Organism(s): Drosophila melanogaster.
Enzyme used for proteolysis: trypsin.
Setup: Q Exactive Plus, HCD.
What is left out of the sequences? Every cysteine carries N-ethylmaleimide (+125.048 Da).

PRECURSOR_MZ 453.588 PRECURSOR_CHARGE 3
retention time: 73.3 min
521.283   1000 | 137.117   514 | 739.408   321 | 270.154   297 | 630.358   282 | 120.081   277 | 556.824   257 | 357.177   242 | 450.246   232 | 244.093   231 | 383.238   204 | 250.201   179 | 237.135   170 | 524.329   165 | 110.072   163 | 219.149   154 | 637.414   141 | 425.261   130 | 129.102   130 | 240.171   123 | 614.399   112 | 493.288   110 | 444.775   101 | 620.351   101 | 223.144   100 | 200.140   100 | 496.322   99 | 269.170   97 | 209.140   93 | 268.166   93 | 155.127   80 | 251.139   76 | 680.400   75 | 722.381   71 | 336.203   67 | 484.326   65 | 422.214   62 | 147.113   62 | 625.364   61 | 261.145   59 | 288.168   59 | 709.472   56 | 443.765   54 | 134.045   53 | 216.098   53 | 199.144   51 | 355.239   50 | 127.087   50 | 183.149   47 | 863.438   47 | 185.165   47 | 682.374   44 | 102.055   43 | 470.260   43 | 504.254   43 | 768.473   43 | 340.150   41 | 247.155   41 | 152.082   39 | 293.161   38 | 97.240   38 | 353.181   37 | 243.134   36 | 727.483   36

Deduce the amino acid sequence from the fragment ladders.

The uncharged mass of the precursor at m/z 453.588 (3+) is 1357.742 Da.

y series, read from the C-terminus, starting from water plus a proton (19.018):
y1 134.045: +115.027 = D
y2 270.154: +136.109 = K(+8.01)
y3 383.238: +113.084 = L/I
y4 496.322: +113.084 = L/I
y5 625.364: +129.042 = E
y6 739.408: +114.044 = N
MH+ exceeds the last y ion by 619.34, corresponding to a gap of unknown composition

Reading the b ions from the N-terminus, with a proton (1.007) as the start:
b2 237.135: +236.128 = a gap that fits H + V (order open)
b3 336.203: +99.068 = V
b4 450.246: +114.043 = N
b5 521.283: +71.037 = A
b6 620.351: +99.068 = V
b8 863.438: +243.087 = a gap that fits D + Q, or E + N, or G + W (order open)

Reading, N- to C-terminus: (236.128 Da)VNAVNELLK[Label:13C(6)15N(2)]D (unresolved stretches are given as masses). L = Leu or Ile.

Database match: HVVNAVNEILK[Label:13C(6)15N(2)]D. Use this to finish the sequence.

HV weighs 236.127, for the gap of 236.128.
The whole peptide comes to 1357.745 Da, against 1357.742 measured.

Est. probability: 0.90
Peak assignments:
b_5: 521.283
y_6: 739.408
y_2: 270.154
internal NEI: 357.177
b_4: 450.246
y_3: 383.238
b_2: 237.135
immonium H: 110.072
a_5: 493.288
b_6: 620.351
y_4: 496.322
a_2: 209.140
y_6-17: 722.381
b_3: 336.203
y_5: 625.364
b_5^2+: 261.145
y_1: 134.045
b_8: 863.438
immonium E: 102.055
internal NEIL: 470.260
b_5-17: 504.254